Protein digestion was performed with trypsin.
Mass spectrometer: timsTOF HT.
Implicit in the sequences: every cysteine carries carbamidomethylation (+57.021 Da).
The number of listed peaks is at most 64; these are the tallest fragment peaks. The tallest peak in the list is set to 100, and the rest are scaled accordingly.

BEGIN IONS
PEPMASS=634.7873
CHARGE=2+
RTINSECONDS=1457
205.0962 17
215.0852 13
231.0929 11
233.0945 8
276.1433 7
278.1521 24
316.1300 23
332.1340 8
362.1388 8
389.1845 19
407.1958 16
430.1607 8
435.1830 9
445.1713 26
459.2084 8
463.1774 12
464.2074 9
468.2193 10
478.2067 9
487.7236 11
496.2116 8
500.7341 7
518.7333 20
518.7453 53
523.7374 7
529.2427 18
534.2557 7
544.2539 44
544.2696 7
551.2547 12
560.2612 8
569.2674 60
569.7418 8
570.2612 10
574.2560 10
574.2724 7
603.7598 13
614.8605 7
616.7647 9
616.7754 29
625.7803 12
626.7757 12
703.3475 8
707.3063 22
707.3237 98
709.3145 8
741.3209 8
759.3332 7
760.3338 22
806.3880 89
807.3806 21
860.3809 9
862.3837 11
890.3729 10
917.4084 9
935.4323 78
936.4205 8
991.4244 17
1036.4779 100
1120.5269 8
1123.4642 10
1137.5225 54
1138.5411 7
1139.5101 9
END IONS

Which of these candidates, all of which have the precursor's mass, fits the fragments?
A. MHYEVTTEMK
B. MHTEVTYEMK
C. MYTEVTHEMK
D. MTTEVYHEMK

(D)
The number of matched b and y ions is 8 for A, 9 for B, 8 for C and 16 for D.

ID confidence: very strong, 99%
Marked peaks: y8 (1036.4779) | y5 (707.3237) | y6 (806.3880) | y7 (935.4323) | y9++ (569.2674) | y9 (1137.5225) | y8++ (518.7453) | y4 (544.2539) | b4-H2O (445.1713) | y2 (278.1521) | b3-H2O (316.1300) | b6-H2O (707.3063) | y3-H2O (389.1845) | internal EVYH (529.2427) | b8 (991.4244) | y3 (407.1958) | b2-H2O (215.0852) | prec-H2O++ (625.7803) | b4 (463.1774) | b7 (862.3837) | y7++ (468.2193) | y7-H2O (917.4084) | y7-H2O++ (459.2084) | y9-H2O++ (560.2612) | b2 (233.0945) | b8++ (496.2116)